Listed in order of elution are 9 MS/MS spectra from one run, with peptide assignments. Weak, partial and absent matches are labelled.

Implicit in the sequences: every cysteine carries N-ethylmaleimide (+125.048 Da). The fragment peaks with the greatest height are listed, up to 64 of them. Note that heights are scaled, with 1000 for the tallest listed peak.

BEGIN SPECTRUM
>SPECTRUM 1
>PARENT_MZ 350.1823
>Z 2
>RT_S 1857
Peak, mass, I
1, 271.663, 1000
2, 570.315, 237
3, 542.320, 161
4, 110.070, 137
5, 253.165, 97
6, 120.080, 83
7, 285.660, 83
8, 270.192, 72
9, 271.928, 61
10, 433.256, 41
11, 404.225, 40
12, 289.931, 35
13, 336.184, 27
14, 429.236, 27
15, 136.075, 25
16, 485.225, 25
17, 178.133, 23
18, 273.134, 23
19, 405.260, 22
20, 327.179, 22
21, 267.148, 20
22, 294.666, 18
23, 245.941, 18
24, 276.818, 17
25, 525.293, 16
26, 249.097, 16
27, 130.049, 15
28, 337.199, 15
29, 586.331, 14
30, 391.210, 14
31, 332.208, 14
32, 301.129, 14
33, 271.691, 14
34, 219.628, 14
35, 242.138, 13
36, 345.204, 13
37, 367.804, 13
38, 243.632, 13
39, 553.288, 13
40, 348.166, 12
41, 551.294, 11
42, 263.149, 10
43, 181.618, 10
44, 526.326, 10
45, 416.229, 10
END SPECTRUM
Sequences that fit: unidentified

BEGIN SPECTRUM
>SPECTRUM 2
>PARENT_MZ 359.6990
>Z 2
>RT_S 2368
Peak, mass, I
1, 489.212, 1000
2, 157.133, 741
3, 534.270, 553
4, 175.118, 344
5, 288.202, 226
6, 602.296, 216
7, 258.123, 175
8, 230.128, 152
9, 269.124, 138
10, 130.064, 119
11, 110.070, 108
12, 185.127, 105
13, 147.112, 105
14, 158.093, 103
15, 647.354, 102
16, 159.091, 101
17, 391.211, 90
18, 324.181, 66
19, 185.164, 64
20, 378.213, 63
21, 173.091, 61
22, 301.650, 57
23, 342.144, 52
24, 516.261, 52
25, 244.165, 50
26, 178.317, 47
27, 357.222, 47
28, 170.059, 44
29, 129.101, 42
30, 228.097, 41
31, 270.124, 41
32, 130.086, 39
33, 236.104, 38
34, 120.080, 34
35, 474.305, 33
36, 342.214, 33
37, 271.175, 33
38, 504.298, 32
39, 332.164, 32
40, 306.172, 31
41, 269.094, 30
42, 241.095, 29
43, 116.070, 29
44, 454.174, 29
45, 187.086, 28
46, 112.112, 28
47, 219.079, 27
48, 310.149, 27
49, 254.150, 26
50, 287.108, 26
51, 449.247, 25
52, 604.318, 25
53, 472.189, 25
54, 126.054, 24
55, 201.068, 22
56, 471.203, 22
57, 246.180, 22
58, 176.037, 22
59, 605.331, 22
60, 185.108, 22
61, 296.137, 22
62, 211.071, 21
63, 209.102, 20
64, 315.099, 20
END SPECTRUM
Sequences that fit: unidentified

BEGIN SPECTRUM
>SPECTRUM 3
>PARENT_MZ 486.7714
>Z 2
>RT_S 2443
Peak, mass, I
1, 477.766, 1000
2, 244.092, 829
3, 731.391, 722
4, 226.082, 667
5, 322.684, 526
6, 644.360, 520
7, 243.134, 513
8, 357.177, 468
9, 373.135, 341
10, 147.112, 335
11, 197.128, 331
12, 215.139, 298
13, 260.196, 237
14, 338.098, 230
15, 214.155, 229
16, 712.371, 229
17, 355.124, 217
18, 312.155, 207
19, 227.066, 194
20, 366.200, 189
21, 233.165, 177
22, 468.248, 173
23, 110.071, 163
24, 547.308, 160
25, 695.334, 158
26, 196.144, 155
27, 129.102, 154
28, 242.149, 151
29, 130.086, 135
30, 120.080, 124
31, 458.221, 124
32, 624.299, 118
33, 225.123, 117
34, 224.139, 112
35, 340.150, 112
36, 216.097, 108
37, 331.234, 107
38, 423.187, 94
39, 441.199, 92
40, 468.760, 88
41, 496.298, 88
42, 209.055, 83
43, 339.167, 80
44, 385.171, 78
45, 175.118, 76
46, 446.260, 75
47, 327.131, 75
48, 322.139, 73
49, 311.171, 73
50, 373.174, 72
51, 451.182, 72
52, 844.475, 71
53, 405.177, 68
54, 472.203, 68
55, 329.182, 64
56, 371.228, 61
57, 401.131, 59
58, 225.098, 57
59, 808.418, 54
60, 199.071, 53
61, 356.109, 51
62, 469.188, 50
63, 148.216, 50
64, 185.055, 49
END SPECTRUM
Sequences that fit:
* QLSPTDALK: high, 99%
Theoretical neutral mass: 971.5288 Da | Share of listed intensity explained: 45%
Labelled peaks:
129.102 → y1-H2O
130.086 → y1-NH3
147.112 → y1
214.155 → a2
224.139 → b2-H2O
225.123 → b2-NH3
242.149 → b2
260.196 → y2
311.171 → b3-H2O
312.155 → b3-NH3
322.684 → y6++
329.182 → b3
331.234 → y3
366.200 → y7++
385.171 → internal PTDA
446.260 → y4
477.766 → prec-H2O++
547.308 → y5
624.299 → b6-H2O
644.360 → y6
695.334 → b7-H2O
731.391 → y7
808.418 → b8-H2O
844.475 → y8

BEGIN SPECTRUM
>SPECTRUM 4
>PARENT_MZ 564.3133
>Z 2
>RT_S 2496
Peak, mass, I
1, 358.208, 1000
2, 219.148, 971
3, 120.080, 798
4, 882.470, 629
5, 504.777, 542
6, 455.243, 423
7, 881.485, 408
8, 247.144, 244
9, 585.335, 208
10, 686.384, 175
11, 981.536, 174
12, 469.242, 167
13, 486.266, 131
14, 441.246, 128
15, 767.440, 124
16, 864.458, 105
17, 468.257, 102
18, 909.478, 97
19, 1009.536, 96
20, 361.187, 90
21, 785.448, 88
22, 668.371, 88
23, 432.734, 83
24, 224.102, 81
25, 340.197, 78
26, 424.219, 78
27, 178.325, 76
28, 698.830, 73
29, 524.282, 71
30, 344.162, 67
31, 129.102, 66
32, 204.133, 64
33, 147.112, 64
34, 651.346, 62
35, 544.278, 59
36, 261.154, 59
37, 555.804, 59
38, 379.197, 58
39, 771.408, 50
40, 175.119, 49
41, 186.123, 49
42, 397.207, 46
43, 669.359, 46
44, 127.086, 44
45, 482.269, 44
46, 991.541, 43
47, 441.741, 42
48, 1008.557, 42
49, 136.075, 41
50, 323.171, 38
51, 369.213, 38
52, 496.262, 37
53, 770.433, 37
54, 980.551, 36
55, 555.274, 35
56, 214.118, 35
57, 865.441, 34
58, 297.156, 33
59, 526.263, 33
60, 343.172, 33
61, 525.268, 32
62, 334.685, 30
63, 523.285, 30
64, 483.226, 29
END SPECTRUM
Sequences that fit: none found

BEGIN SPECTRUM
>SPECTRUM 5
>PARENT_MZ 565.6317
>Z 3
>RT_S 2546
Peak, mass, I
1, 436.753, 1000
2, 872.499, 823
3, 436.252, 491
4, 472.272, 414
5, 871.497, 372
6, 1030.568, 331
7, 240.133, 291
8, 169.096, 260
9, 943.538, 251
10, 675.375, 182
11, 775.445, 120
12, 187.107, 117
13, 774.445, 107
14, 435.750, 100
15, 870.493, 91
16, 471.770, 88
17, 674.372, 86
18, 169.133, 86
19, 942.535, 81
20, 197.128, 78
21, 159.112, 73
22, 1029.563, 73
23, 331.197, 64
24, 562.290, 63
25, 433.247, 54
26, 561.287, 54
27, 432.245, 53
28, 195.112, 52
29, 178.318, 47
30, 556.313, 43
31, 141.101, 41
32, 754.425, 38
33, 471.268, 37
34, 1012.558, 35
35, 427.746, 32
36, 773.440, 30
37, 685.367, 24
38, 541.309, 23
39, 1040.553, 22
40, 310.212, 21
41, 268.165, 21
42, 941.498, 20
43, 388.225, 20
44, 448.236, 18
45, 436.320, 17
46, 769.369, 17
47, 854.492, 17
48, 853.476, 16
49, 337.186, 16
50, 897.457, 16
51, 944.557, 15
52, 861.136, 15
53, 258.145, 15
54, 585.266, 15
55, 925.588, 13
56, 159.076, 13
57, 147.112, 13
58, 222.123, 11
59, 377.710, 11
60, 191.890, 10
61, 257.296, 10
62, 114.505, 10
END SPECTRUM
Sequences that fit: unidentified
Several fragments fit a peptide of similar m/z: VSAPVLETPSK (2+), giving y1 147.112, b2 187.107, b3 258.145, y3 331.197, y4 432.245, y5 561.287, y6 674.372, y7 773.440, y8 870.493

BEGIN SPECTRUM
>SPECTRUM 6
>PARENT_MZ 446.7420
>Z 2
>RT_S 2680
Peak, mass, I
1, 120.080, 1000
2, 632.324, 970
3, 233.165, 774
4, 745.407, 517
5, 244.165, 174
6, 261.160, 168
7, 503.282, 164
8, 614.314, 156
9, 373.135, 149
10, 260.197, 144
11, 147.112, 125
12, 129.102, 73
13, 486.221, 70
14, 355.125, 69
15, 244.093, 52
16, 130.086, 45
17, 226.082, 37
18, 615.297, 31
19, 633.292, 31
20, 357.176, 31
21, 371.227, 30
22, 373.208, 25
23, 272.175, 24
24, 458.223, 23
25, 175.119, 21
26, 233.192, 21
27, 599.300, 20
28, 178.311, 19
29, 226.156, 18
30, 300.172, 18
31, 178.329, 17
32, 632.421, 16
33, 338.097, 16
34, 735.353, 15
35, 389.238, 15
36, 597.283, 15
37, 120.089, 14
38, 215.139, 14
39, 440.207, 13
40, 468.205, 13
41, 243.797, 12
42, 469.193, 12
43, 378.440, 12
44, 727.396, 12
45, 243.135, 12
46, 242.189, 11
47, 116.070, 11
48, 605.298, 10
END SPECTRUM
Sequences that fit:
* FLENEIK: high, 98%
Theoretical neutral mass: 891.4702 Da | Share of listed intensity explained: 90%
Labelled peaks:
120.080 → F immonium
129.102 → y1-H2O
130.086 → y1-NH3
147.112 → y1
215.139 → internal LE-CO
226.082 → internal EN-H2O
233.165 → a2
243.135 → internal LE
244.093 → internal EN
260.197 → y2
261.160 → b2
355.125 → internal ENE-H2O
357.176 → internal LEN
371.227 → y3-H2O
373.135 → internal ENE
373.208 → y6++
389.238 → y3
486.221 → internal LENE
503.282 → y4
614.314 → y5-H2O
615.297 → y5-NH3
632.324 → y5
633.292 → b5
727.396 → y6-H2O
745.407 → y6

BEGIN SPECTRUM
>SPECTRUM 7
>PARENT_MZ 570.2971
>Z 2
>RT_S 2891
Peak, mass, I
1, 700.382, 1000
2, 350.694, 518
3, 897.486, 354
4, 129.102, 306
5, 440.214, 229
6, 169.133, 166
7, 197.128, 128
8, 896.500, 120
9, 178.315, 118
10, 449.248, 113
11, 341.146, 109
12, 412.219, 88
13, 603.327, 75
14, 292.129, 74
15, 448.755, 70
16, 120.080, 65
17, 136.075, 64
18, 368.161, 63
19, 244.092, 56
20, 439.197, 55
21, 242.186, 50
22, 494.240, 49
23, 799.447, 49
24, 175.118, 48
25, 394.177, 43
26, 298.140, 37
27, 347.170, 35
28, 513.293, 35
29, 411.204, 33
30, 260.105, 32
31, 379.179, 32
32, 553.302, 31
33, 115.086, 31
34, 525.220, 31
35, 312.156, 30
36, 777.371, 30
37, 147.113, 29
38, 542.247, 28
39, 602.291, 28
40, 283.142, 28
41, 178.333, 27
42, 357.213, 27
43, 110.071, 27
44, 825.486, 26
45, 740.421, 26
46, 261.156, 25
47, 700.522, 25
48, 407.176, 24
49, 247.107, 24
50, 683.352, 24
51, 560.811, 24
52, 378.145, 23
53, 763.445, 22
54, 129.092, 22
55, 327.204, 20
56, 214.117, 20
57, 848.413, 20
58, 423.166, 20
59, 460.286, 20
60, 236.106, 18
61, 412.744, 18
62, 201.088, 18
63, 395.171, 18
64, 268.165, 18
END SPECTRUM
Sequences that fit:
* AGDPVPPSMLR: fairly high, 90%
Theoretical neutral mass: 1138.5805 Da | Share of listed intensity explained: 54%
Labelled peaks:
169.133 → internal PV-CO
175.118 → y1
197.128 → internal PV
244.092 → b3
312.156 → internal DPV
341.146 → b4
350.694 → y6++
412.219 → a5
440.214 → b5
448.755 → y8++
603.327 → y5
683.352 → y6-NH3
700.382 → y6
799.447 → y7
896.500 → y8

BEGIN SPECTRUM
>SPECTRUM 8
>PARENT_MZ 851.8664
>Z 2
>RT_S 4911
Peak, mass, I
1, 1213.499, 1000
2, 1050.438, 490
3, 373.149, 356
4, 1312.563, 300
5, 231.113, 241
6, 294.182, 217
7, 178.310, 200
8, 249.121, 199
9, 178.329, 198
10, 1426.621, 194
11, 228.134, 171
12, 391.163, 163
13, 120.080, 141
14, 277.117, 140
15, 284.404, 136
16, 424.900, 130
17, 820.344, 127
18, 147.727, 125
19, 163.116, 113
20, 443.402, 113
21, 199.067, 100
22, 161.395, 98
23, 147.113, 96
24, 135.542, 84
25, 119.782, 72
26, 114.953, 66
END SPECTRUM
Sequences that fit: unknown

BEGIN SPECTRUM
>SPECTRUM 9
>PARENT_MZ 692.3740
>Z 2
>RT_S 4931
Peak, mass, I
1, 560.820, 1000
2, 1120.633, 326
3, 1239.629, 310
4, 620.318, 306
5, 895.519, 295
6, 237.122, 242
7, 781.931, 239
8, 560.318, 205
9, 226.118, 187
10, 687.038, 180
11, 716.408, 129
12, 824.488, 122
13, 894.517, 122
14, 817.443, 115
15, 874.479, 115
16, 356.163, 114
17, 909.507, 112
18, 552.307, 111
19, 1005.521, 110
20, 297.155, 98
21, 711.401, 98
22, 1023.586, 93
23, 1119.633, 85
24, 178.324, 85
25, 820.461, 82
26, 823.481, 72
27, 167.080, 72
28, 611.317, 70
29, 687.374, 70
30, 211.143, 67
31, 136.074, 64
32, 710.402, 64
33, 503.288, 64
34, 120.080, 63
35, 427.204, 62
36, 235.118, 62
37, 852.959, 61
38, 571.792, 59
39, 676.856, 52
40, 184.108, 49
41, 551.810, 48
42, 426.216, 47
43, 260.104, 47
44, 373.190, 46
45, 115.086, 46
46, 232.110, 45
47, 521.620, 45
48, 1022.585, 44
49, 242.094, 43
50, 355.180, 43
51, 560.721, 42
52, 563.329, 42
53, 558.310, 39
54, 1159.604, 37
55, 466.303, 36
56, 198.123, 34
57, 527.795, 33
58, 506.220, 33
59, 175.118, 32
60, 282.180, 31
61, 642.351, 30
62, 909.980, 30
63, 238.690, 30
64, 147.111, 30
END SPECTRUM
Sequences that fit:
* TYPQALFFQLR: high, 98%
Theoretical neutral mass: 1382.7347 Da | Share of listed intensity explained: 16%
Labelled peaks:
120.080 → F immonium
136.074 → Y immonium
175.118 → y1
237.122 → a2
551.810 → y9-NH3++
560.318 → y9++
563.329 → y4
710.402 → y5
823.481 → y6
894.517 → y7
1022.585 → y8
1119.633 → y9

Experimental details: Species listed for the study: Yarrowia lipolytica and Rhodotorula toruloides. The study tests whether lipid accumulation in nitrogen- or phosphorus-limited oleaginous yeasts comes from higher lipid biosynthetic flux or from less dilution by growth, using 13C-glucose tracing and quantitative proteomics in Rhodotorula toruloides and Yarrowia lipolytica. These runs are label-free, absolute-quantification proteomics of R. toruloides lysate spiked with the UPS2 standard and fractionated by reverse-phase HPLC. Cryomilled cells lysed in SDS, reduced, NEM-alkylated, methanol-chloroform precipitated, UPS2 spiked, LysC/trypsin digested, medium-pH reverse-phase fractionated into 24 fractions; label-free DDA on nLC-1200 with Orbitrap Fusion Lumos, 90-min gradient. Recorded for this sample: strain: IFO0880; material: cells; method: label-free data-dependent acquisition, Orbitrap Fusion Lumos. Peptides were produced with trypsin as the protease. These are HCD spectra.